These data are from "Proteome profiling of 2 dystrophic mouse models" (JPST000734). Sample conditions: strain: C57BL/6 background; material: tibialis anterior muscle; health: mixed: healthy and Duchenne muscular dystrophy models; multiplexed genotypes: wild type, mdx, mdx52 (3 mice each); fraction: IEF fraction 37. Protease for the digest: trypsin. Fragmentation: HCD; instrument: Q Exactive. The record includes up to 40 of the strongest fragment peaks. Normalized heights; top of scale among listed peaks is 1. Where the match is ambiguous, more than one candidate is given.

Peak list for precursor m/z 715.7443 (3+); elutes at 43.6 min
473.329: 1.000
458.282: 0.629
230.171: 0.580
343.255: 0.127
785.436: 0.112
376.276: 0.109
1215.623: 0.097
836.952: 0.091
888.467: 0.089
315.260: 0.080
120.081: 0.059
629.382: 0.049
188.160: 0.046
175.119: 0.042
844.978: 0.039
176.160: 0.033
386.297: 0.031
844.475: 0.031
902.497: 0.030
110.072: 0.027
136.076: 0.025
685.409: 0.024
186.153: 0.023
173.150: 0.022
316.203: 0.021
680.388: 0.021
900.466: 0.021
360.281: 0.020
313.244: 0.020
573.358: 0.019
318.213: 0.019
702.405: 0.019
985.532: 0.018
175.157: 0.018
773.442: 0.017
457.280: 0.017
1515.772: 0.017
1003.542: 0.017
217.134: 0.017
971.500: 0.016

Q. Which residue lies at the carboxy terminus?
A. Residue: lysine (K).

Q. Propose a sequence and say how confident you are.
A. (+229.16)-LDPFADGGK(+229.16)TPDPK(+229.16)
Match confidence: almost certain, 99%

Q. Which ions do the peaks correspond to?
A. 473.33 = y2, 458.28 = b2, 230.17 = intact tag, 343.26 = b1, 376.28 = y1, 836.95 = b12^2, 888.47 = b6, 315.26 = a1, 120.08 = imm(F), 629.38 = y8^2, 844.98 = y12^2 13C, 844.48 = y12^2, 685.41 = y4, 680.39 = b9^2, 573.36 = internal GGK(+229.16)T, 702.41 = b4, 773.44 = b5

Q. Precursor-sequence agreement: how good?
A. A theoretical m/z of 715.7435 puts the error at +1.1 ppm.

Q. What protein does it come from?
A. Splicing factor 3B subunit 1 (Sf3b1, Q99NB9), residues 133 to 146.

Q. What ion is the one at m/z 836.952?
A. m/z 836.952, ion b12^2, the first 12 residues (LDPFADGGKTPD), charge 2+.